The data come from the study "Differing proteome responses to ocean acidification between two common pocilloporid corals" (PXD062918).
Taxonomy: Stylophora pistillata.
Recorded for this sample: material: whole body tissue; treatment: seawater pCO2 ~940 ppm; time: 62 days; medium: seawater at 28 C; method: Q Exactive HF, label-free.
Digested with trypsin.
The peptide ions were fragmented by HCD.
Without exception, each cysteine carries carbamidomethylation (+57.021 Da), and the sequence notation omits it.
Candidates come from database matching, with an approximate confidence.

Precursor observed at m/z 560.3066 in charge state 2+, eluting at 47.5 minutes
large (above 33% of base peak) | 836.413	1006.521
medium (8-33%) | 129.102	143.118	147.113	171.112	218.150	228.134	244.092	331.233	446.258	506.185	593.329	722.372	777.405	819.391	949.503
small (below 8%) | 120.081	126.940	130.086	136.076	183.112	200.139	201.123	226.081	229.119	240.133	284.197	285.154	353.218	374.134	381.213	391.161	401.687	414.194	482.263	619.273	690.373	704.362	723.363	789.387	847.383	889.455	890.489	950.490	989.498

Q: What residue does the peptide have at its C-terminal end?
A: Lysine [K].

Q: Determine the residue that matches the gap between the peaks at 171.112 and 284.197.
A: The gap comes to 113.085. The residue that fits is leucine or isoleucine (L/I), residue mass 113.084.

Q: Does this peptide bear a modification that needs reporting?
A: No, nothing to report.

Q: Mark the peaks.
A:
| m/z | ion |
|---|---|
| 120.081 | imm. F |
| 129.102 | y1-H2O |
| 130.086 | y1-NH3 |
| 143.118 | a2 |
| 147.113 | y1 |
| 171.112 | b2 |
| 200.139 | y2-H2O |
| 201.123 | y2-NH3 |
| 218.150 | y2 |
| 226.081 | NE-H2O internal |
| 228.134 | IN internal |
| 229.119 | DL internal |
| 244.092 | NE internal |
| 284.197 | b3 |
| 285.154 | GIN internal |
| 331.233 | y3 |
| 381.213 | b4-NH3 |
| 391.161 | NEF internal |
| 446.258 | y4 |
| 506.185 | NEFD internal |
| 593.329 | y5 |
| 704.362 | y6-H2O |
| 722.372 | y6 |
| 819.391 | y7-NH3 |
| 836.413 | y7 |
| 949.503 | y8 |
| 989.498 | y9-NH3 |
| 1006.521 | y9 |

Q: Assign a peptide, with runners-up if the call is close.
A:
- LGINEFDLAK (prob. 0.99)